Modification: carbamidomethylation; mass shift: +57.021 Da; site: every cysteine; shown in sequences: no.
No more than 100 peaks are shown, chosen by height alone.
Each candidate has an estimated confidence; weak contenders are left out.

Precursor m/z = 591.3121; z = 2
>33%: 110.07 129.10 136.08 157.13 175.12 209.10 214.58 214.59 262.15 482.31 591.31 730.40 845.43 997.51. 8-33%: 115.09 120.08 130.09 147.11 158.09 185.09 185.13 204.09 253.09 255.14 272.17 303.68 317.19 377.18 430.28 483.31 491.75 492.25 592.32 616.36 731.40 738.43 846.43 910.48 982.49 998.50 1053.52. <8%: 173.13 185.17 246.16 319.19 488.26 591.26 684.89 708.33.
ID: KAHDNWLAAR
Confidence in the match: 99%
PTMs: none; Elemental formula: C52H80N18O14; Share of listed intensity explained: 41%; Bonds covered: 9 of 9; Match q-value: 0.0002; Observed mass: 1180.610 Da
Annotated peaks: 110.07: immonium H | 158.09: y1-NH3 | 175.12: y1 | 246.16: y2 | 317.19: y3 | 319.19: b3-H2O | 430.28: y4 | 491.75: y8 2+ | 492.25: y8 2+ isotope | 591.31: parent 2+ | 616.36: y5 | 730.40: y6 | 731.40: y6 isotope | 845.43: y7 | 846.43: y7 isotope | 982.49: y8 | 1053.52: y9

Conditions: Conditions of this sample: material: SDS-PAGE gel band of immunoprecipitate; treatment: immunoprecipitation with monoclonal antibody; extract: antibody pull-down, in-gel digest. Protease for the digest: trypsin. Fragmented using HCD.